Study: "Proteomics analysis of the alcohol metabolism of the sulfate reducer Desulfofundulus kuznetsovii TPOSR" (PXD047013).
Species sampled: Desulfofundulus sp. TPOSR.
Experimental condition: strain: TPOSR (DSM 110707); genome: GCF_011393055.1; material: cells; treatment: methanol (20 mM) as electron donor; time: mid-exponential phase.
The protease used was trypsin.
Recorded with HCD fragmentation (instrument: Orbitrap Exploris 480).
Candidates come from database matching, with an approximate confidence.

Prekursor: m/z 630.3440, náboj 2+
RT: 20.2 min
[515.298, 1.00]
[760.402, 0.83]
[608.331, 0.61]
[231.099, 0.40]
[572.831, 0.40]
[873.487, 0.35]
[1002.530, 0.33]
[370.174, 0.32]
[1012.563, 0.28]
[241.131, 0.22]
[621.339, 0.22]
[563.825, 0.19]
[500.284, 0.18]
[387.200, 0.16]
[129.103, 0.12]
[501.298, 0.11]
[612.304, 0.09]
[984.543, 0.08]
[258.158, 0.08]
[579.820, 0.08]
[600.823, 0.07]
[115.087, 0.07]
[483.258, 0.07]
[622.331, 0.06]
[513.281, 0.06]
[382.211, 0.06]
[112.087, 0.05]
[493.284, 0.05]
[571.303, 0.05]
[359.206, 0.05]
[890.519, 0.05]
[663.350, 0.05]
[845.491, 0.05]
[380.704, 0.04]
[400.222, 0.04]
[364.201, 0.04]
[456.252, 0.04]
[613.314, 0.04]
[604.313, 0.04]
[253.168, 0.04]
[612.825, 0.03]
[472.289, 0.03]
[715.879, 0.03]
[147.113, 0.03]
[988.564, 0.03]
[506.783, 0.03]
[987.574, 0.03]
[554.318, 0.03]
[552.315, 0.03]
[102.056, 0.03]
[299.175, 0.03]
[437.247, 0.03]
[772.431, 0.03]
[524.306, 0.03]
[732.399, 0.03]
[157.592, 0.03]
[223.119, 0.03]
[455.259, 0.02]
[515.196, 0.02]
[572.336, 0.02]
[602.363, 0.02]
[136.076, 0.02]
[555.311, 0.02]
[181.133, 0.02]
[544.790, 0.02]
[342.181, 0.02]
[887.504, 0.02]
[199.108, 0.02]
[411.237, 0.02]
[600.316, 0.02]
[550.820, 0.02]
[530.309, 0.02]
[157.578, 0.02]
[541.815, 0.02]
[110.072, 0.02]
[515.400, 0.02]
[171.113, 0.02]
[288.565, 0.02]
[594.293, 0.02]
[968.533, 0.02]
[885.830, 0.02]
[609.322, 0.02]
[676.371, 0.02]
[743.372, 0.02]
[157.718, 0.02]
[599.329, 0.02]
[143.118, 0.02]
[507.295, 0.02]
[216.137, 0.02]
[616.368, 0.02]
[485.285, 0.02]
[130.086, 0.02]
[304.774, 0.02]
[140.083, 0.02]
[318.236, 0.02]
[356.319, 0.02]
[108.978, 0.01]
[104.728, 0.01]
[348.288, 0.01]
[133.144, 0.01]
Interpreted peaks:
m/z 231.10: y2
m/z 663.35: y5
m/z 1002.53: y8
m/z 579.82: y9(2+)
m/z 258.16: b2
m/z 387.20: b3
m/z 500.28: b4
m/z 299.18: b5(2+)
m/z 760.40: b6
m/z 380.70: b6(2+)
m/z 873.49: b7
m/z 437.25: b7(2+)
m/z 515.30: b8(2+)
m/z 563.83: b9(2+)
m/z 571.30: y9-17(2+)
m/z 241.13: b2-17
m/z 370.17: b3-17
m/z 483.26: b4-17
m/z 743.37: b6-17
m/z 1012.56: b8-17
m/z 506.78: b8-17(2+)
m/z 555.31: b9-17(2+)
m/z 359.21: a3
m/z 472.29: a4
m/z 845.49: a7
m/z 621.34: precursor-18(2+)
m/z 530.31: internal-PYLR
m/z 102.06: immonium E
m/z 112.09: immonium R-17
m/z 136.08: immonium Y
Peptide call: TRELPYLRPD (0.75) or TREIPYLRPD (0.20)
Mass alone cannot separate the I and L versions.